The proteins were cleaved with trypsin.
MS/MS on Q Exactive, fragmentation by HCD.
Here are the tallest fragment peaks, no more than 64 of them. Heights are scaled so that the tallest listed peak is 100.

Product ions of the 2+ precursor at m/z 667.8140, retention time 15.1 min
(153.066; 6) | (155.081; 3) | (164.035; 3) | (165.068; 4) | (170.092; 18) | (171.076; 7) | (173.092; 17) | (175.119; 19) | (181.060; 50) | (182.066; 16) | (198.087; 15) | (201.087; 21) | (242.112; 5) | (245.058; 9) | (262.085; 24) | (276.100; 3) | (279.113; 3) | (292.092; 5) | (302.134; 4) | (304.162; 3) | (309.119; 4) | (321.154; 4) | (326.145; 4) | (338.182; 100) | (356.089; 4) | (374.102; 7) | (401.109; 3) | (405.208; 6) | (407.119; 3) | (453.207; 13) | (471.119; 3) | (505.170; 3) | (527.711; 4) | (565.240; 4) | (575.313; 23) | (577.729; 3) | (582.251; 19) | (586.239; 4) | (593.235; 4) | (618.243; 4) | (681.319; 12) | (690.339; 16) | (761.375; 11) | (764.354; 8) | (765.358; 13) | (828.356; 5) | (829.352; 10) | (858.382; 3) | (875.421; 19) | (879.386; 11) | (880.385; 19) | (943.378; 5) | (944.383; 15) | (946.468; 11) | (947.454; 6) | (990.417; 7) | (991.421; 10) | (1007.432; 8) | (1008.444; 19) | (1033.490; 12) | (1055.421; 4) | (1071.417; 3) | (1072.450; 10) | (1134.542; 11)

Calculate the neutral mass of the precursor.
1333.613 Da, obtained as 2 × (m/z − 1.00728).

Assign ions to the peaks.
175.119 is y1 | 304.162 is y2 | 405.208 is y3 | 575.313 is y5 | 690.339 is y6 | 761.375 is y7 | 875.421 is y8 | 1033.490 is y10 | 1134.542 is y11 | 201.087 is b2 | 302.134 is b3 | 173.092 is a2

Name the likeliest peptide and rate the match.
AETSANADGLTER - 99%

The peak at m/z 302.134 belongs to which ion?
That's b3 at m/z 302.134, in other words the first 3 residues (AET), charge 1+.

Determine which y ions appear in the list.
y1, y2, y3, y5, y6, y7, y8, y10 and y11.

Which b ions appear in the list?
b2 and b3.